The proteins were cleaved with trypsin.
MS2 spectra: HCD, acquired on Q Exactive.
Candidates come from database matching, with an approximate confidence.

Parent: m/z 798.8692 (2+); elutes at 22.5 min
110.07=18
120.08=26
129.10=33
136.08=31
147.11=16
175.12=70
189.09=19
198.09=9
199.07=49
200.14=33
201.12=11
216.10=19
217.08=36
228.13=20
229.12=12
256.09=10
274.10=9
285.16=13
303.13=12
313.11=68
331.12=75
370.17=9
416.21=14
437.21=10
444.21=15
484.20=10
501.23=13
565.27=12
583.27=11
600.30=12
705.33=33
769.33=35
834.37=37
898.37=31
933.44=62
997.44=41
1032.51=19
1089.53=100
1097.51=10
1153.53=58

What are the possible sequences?
DTNIGVVEGM[Oxidation]QFDR
Probability correct: 99%

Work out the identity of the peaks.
{"y10-CH4SO": 1089.53, "b3": 331.12, "y1": 175.12, "b3-H2O": 313.11, "y8-CH4SO": 933.44, "y10": 1153.53, "b2-H2O": 199.07, "y8": 997.44, "y7-CH4SO": 834.37, "b2": 217.08, "y6": 769.33, "internal-NI-CO": 200.14, "y6-CH4SO": 705.33, "y7": 898.37, "imm. F": 120.08, "internal-NI": 228.13, "internal-TN": 216.10, "a2": 189.09, "y9-CH4SO": 1032.51, "b4": 444.21, "a4": 416.21, "internal-NIG": 285.16, "b5": 501.23, "y4": 565.27, "a3": 303.13, "b6": 600.30, "internal-VE": 229.12, "b6-NH3": 583.27, "internal-VE-CO": 201.12, "b5-NH3": 484.20, "y3": 437.21, "internal-TN-H2O": 198.09}

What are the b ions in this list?
b2, b3, b4, b5 and b6.

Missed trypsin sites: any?
It has none.

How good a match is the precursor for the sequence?
Error in ppm: -0.7 (calculated m/z 798.8698).